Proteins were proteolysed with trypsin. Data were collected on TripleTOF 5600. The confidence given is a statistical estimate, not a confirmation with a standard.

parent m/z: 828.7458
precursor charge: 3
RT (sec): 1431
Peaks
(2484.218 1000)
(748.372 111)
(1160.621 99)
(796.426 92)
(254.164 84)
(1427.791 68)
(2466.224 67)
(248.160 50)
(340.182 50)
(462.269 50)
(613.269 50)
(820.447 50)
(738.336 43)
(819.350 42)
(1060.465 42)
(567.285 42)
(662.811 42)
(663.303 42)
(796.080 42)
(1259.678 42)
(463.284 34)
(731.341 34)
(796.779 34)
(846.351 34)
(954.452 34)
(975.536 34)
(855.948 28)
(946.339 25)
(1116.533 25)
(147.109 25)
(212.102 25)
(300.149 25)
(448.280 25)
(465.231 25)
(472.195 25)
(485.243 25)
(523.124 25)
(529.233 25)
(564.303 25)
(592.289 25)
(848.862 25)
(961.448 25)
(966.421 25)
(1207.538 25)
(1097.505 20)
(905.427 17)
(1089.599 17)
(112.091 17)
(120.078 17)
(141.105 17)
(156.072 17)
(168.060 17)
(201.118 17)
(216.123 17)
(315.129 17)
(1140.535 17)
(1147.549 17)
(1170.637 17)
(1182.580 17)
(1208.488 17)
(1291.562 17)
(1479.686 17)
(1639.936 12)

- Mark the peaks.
  y2+ +TK at 248.160; y4+ +TV at 448.280; y9+ at 975.536; y10+ +N at 1089.599; y11+ +A at 1160.621; y12+ +V at 1259.678; y14+ +PA at 1427.791; b2+ +RP at 254.164; b6++ at 340.182; b7+ +S[Phospho] at 846.351; b9++ +PN at 529.233; b11++ +PA at 613.269; b12++ +V at 662.811; b18++ at 954.452; b7-H3PO4+ at 748.372; b11-H2O+ at 1207.538; b17-H3PO4++ at 855.948; precursor-H3PO4+++ at 796.080; precursor+ at 2484.218

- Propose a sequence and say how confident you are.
  - RPPRGDS[Phospho]PNPAVANGELVETVTK (0.99)

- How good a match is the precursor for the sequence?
  The error is -0.6 ppm, given a calculated m/z of 828.7463.

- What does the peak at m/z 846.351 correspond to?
  m/z 846.351 = b7+; the first 7 residues (RPPRGDS), charge 1+.

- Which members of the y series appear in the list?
  y2, y4, y9, y10, y11, y12 and y14.